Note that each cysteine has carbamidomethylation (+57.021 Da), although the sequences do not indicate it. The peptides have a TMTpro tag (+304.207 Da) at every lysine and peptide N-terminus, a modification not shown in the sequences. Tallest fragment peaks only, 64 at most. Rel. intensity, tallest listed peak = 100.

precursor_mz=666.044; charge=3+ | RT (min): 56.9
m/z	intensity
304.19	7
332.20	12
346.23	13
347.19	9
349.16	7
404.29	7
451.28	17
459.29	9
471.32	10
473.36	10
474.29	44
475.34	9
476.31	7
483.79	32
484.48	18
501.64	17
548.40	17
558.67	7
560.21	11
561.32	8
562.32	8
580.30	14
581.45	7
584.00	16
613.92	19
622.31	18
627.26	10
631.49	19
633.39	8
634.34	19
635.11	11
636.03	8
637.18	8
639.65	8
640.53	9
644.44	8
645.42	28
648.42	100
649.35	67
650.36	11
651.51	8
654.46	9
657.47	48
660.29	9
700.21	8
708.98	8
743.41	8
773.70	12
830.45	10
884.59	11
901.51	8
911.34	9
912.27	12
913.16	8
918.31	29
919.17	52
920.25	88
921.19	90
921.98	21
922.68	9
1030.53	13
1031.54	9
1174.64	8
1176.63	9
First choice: KNDEASYEK
Match confidence: fairly high, 90%
Mods: only the fixed ones
Monoisotopic mass: 1995.1095 Da
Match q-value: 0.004
Precursor neutral mass: 1995.110 Da
Peaks accounted for:
304.19	7	none
332.20	12	none
346.23	13	none
347.19	9	none
349.16	7	none
404.29	7	none
451.28	17	y1 or y5 2+
459.29	9	none
471.32	10	none
473.36	10	none
474.29	44	none
475.34	9	none
476.31	7	none
483.79	32	b3 2+
484.48	18	none
501.64	17	none
548.40	17	b4 2+
558.67	7	none
560.21	11	none
561.32	8	none
562.32	8	y2-H2O
580.30	14	y2
581.45	7	y2 isotope
584.00	16	b5 2+
613.92	19	none
622.31	18	none
627.26	10	b6 2+
631.49	19	none
633.39	8	none
634.34	19	none
635.11	11	none
636.03	8	none
637.18	8	none
639.65	8	none
640.53	9	none
644.44	8	none
645.42	28	none
648.42	100	none
649.35	67	none
650.36	11	none
651.51	8	none
654.46	9	none
657.47	48	none
660.29	9	precursor-H2O 3+
700.21	8	none
708.98	8	b7 2+
743.41	8	y3
773.70	12	b8 2+
830.45	10	y4
884.59	11	none
901.51	8	y5
911.34	9	none
912.27	12	none
913.16	8	none
918.31	29	none
919.17	52	none
920.25	88	none
921.19	90	none
921.98	21	none
922.68	9	none
1030.53	13	y6
1031.54	9	y6 isotope
1174.64	8	none
1176.63	9	none

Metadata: Material from Homo sapiens was analysed. Sample conditions: strain: HEK293; material: streptavidin pulldown of cell lysate; extract: biotinylated proteins (BASU proximity labelling, streptavidin enrichment); mixed conditions: ZIKV sfRNA-BoxB or control RNA motif, Zika virus or mock infection. The peptides come from proteins digested with trypsin. Precursors were fragmented using CID; instrument: Q Exactive HF. The fragment scans are low resolution (about ±0.5 m/z).